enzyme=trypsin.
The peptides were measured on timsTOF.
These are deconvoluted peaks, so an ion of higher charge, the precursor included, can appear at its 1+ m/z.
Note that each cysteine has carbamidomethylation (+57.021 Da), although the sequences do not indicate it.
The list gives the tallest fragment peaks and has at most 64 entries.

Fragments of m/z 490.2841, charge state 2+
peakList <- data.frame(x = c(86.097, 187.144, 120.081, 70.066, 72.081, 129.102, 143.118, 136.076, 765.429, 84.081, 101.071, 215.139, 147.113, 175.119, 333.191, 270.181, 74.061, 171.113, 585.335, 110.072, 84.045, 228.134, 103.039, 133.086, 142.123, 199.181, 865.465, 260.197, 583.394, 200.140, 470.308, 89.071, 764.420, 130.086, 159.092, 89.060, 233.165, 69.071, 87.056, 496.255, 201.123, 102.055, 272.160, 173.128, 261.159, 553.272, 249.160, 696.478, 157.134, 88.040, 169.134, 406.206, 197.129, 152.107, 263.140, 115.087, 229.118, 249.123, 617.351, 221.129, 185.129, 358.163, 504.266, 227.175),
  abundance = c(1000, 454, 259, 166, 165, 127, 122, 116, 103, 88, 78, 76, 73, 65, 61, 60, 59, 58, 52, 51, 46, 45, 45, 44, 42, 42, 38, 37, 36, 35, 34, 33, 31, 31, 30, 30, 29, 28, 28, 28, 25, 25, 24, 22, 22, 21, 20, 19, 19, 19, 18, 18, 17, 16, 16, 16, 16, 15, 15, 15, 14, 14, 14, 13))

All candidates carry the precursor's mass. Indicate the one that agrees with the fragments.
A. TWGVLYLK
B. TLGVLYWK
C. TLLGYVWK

Option: B; peptide: TLGVLYWK.

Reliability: high, 98%
Labelled peaks:
- imm. V, 72.081
- a1, 74.061
- imm. K-NH3, 84.081
- imm. L/I, 86.097
- y1-H2O, 129.102
- y1-NH3, 130.086
- imm. Y, 136.076
- int. LG-CO, 143.118
- y1, 147.113
- imm. W, 159.092
- int. LG, 171.113
- a2, 187.144
- b2-H2O, 197.129
- b2, 215.139
- int. LGV, 270.181
- b3, 272.160
- y2, 333.191
- y3, 496.255
- y6, 765.429